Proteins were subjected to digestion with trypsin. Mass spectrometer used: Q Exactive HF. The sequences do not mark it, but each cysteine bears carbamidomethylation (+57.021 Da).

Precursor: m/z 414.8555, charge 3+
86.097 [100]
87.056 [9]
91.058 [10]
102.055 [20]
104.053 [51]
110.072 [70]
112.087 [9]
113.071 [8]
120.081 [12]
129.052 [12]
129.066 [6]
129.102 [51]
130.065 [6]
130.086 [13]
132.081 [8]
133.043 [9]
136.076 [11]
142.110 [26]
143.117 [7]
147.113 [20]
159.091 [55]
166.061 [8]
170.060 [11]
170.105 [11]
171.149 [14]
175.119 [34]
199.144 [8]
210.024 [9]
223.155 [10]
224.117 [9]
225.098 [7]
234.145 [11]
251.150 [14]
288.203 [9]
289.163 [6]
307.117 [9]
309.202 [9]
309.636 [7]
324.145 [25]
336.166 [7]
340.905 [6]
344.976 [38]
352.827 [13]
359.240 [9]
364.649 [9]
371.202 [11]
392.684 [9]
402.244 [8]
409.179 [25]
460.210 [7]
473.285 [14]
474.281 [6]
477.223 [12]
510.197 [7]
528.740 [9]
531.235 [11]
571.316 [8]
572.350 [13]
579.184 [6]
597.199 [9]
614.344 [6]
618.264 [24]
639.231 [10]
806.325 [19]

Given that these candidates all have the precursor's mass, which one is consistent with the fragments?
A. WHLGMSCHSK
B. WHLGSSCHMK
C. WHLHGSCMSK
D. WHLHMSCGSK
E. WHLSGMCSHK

Final answer: A, WHLGMSCHSK. Matched ions (b and y): 10 for A, 5 for B, 6 for C, 6 for D and 7 for E.

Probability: 0.99
Annotation: 86.097 is immonium L/I; 104.053 is immonium M; 110.072 is immonium H; 129.102 is y1-H2O; 130.086 is y1-NH3; 133.043 is immonium C(cam); 147.113 is y1; 159.091 is immonium W; 223.155 is HL-CO internal; 225.098 is HS internal; 234.145 is y2; 251.150 is HL internal; 309.636 is y5++; 324.145 is b2; 352.827 is y9+++; 371.202 is y3; 409.179 is prec-NH3+++; 460.210 is y8++; 528.740 is y9++; 531.235 is y4; 618.264 is y5; 806.325 is y7